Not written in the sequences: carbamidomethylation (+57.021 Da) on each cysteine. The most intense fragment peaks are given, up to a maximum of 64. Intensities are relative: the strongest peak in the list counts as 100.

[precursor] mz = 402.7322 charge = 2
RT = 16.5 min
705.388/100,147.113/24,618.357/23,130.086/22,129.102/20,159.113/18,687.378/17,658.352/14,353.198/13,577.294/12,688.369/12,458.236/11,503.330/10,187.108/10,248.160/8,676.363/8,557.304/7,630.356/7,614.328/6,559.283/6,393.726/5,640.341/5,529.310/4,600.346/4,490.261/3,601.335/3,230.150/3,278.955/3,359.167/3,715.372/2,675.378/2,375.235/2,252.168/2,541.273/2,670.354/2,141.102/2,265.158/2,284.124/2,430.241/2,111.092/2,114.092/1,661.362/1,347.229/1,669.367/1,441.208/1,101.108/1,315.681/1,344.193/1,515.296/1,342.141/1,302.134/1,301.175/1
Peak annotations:
mz,ion
147.113,y1
248.160,y2
347.229,y3
503.330,y4
252.168,y4++
618.357,y5
705.388,y6
353.198,y6++
187.108,b2
302.134,b3
458.236,b4
557.304,b5
658.352,b6
129.102,y1-H2O
130.086,y1-NH3
230.150,y2-H2O
600.346,y5-H2O
601.335,y5-NH3
687.378,y6-H2O
344.193,y6-H2O++
284.124,b3-H2O
441.208,b4-NH3
640.341,b6-H2O
159.113,a2
430.241,a4
529.310,a5
630.356,a6
393.726,prec-H2O++
359.167,internal SDR
101.108,imm(K)
Peptide call: VSDRVTK
Match confidence: near certain, 99%
Other candidates: nothing close
Mods: none | Elemental formula: C33H61N11O12 | Cleavages seen: 6 of 6 | Protein match: Albumin (ALB, P02768) | Protein's organism: Homo sapiens | Peptide ends: one end was not made by the enzyme

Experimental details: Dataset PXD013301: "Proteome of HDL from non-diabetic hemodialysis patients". Origin (species): Homo sapiens. The sample: material: HDL from plasma; clinical group: hemodialysis, non-diabetic. The sample was digested using trypsin. The data come from Q Exactive.